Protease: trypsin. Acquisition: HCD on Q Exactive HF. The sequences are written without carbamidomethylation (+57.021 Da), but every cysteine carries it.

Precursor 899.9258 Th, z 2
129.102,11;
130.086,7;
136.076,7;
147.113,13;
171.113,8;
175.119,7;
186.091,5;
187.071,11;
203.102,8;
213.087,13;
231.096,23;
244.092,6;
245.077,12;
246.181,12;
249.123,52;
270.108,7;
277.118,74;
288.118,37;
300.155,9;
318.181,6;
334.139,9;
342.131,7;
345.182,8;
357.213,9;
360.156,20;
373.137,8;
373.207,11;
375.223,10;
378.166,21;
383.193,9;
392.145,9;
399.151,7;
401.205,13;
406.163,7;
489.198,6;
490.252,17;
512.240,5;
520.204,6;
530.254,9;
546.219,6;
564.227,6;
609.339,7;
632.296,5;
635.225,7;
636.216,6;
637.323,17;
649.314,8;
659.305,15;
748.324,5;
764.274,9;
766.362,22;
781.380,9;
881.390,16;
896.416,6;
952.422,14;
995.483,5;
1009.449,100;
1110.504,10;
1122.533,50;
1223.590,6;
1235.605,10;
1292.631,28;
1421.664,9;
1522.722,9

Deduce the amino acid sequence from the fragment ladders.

Neutral precursor mass: 1797.837 Da, from m/z 899.9258 at charge 2+.

We read the y series from the C-terminus, starting from water plus a proton (19.018):
y1 147.113: +128.095 = K
y2 246.181: +99.068 = V
y3 375.223: +129.042 = E
y4 490.252: +115.029 = D
y5 637.323: +147.071 = F
y6 766.362: +129.039 = E
y7 881.390: +115.028 = D
y8 952.422: +71.032 = A
y9 1009.449: +57.027 = G
y10 1122.533: +113.084 = L/I
y11 1235.605: +113.072 = L/I
y12 1292.631: +57.026 = G
y14 1522.722: +230.091 = a gap consistent with E + T, or M + V
Mass difference, last y ion to MH+: 276.12 = a gap consistent with E + F

In the b series, reading runs from the N-terminus and begins at a proton (1.007):
b2 277.118: +276.111 = a gap consistent with E + F
b3 378.166: +101.048 = T
b(n) 564.227: +186.061 = a gap consistent with W, or A + D, or E + G

The complement of y 1292.631 lies 129.05 from b 378.166: E

These singly charged ions give only part of the sequence: {276.111}TEGLLGADEFDEVK. L is written for L/I.

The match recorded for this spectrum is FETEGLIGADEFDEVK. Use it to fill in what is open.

The gap of 276.111 is FE, calculated 276.111.
Calculated mass 1797.831 Da; observed 1797.837 Da.

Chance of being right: 0.99
Annotation:
mz,ion
147.113,y1 +K
246.181,y2 +V
375.223,y3 +E
490.252,y4 +D
637.323,y5 +F
766.362,y6 +E
881.390,y7 +D
952.422,y8 +A
1009.449,y9 +G
1122.533,y10 +I
1235.605,y11 +L
1292.631,y12 +G
1522.722,y14 +TE
277.118,b2 +FE
378.166,b3 +T
564.227,b5 +EG
129.102,y1-H2O
130.086,y1-NH3
357.213,y3-H2O
360.156,b3-H2O
489.198,b4-H2O
546.219,b5-H2O
659.305,b6-H2O
249.123,a2
187.071,int EG
203.102,int ET-CO
213.087,int ET-H2O
231.096,int ET
244.092,int GAD
245.077,int DE
270.108,int TEG-H2O
288.118,int TEG
300.155,int EGL
373.137,int GADE
392.145,int DEF
401.205,int TEGL
Probably co-isolated: AVFEELDVDGDGYITR [z=2] - b2 171.113, y1 175.119, b3 318.181, y5 609.339, y7 781.380, y8 896.416, y9 995.483, y10 1110.504, y11 1223.590